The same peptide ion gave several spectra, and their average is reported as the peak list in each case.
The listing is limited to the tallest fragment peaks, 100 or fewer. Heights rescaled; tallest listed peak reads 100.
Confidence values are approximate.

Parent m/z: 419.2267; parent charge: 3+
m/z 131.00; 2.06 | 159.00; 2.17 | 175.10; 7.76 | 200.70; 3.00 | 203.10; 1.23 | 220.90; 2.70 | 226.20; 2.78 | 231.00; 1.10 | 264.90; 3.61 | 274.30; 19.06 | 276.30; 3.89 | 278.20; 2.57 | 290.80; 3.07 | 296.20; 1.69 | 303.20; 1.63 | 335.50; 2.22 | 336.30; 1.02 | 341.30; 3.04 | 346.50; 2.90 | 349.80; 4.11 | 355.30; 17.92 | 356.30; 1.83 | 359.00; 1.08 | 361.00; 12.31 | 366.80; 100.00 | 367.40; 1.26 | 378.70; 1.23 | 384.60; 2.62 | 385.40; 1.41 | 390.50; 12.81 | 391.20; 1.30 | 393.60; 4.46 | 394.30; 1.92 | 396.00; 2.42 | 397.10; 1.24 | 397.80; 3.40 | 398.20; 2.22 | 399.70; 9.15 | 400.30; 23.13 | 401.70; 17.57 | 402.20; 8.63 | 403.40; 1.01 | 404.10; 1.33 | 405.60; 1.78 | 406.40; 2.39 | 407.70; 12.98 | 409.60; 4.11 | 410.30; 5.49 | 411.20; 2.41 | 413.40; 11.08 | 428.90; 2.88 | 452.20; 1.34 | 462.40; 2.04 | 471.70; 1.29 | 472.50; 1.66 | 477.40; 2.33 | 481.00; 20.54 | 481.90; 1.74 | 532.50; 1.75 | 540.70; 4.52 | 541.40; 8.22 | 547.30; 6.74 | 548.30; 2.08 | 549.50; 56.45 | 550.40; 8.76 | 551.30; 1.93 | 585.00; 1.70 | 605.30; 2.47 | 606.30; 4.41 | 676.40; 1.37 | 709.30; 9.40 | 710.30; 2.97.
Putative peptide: SAHRQEFPKR
Reliability: 99%
Other candidates: none
PTMs: none
Molecular formula: C54H86N20O15
Monoisotopic mass: 1254.6582 Da
Share of listed intensity explained: 64%
Bond coverage: 8 of 9
Source protein: Vitellogenin-2 (VTG2, P02845)
Position in protein: 1333-1342
Marked peaks:
| m/z | ion |
|---|---|
| 175.10 | y1 +R |
| 400.30 | y3 +PK |
| 547.30 | y4 +F |
| 274.30 | y4(2+) |
| 481.00 | y7(2+) +RQE |
| 549.50 | y8(2+) +H |
| 366.80 | y8(3+) |
| 390.50 | y9(3+) +A |
| 159.00 | b2 +SA |
| 290.80 | b5(2+) +HRQ |
| 709.30 | b6 +E |
| 355.30 | b6(2+) |
| 428.90 | b7(2+) +F |
| 477.40 | b8(2+) +P |
| 541.40 | b9(2+) +K |
| 278.20 | b3-H2O |
| 131.00 | a2 |
| 413.40 | p-H2O(3+) |
| 548.30 | y4 isotope |
| 710.30 | b6 isotope |

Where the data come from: Sample from Gallus gallus. The data were collected using CID fragmentation. Fragment tolerance: 0.5 m/z.